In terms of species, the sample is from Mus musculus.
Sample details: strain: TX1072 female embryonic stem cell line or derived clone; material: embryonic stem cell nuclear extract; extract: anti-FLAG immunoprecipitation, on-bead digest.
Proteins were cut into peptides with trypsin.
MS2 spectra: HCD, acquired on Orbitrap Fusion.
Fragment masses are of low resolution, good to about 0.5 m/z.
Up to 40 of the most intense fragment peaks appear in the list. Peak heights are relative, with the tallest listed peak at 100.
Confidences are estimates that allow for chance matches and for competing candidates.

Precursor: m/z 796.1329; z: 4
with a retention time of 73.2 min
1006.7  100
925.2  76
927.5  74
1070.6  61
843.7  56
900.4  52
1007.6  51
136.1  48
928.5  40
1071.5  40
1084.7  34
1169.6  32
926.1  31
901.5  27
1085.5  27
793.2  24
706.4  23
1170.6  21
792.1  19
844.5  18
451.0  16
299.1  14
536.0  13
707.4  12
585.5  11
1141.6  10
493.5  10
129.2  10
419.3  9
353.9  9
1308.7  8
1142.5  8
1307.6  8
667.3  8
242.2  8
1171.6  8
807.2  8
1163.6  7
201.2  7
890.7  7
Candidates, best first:
1. ISRVEAEDLGVYYCFQGSHVPYTFGGGTK selected as M+1 | 0.90
Mods: none
Chemical formula: C144H210N36O44S
Calculated monoisotopic mass: 3179.5022 Da
Cleavages seen: 13 of 28
Measured neutral mass: 3180.502 Da (M+1 peak)
Residues the ladder does not order: I1-S2, R3-D8, F15-Q16, G17-S18, H19-V20, P21-Y22, T23-F24, G25-K29
Ion assignments:
419.3,y5
667.3,y7
927.5,y9
1163.6,y11
1307.6,y13
792.1,y15(2+)
843.7,y16(2+)
925.2,y17(2+)
1006.7,y18(2+)
1084.7,y20(2+)
201.2,b2
900.4,b8
451.0,b8(2+)
1070.6,b10
536.0,b10(2+)
1169.6,b11
129.2,y1-H2O
585.5,b11(2+) or b5
136.1,immonium Y
901.5,b8 iso1
928.5,y9 iso1
1071.5,b10 iso1
1170.6,b11 iso1